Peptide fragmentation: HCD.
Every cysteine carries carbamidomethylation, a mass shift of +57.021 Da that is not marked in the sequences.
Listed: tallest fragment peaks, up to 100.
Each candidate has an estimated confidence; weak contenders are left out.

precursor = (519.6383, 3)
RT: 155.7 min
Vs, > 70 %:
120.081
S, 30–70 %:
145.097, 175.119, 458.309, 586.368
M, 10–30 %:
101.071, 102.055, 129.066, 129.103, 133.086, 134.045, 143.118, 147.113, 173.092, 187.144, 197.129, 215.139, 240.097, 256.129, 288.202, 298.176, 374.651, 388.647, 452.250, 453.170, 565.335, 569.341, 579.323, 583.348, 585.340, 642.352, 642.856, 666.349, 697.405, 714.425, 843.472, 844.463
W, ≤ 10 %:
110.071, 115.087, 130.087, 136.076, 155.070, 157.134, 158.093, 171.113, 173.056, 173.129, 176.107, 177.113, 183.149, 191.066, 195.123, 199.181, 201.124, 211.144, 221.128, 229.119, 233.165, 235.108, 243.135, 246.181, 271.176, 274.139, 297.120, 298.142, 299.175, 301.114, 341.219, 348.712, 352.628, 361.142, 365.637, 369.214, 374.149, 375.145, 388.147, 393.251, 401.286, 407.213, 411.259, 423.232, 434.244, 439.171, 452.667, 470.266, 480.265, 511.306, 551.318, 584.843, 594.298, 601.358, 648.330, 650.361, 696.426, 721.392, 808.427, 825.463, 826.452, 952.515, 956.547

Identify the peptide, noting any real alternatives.
TATLTLLEQQGLIR
P(correct): 0.99
Also possible: none in contention

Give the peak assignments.
- 101.071: imm(Q)
- 102.055: imm(E)
- 145.097: a2
- 158.093: y1-NH3
- 173.092: b2
- 175.119: y1
- 256.129: b3-H2O
- 271.176: y2-NH3
- 274.139: b3
- 288.202: y2
- 369.214: b4-H2O
- 401.286: y3
- 458.309: y4
- 470.266: b5-H2O
- 569.341: y5-NH3
- 583.348: b6-H2O
- 586.368: y5
- 601.358: b6
- 696.426: b7-H2O
- 697.405: y6-NH3
- 825.463: b8-H2O
- 826.452: y7-NH3
- 843.472: b8
- 956.547: y8

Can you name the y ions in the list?
y1, y2, y3, y4, y5 and y8.

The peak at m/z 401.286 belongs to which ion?
The peak at m/z 401.286 is y3: the last 3 residues (LIR), charge 1+.

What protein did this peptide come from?
Phosphoenolpyruvate carboxykinase [GTP], mitochondrial (PCK2, Q16822), residues 71 to 84.

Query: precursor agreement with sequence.
The m/z calculates to 519.6384, so the error is -0.2 ppm.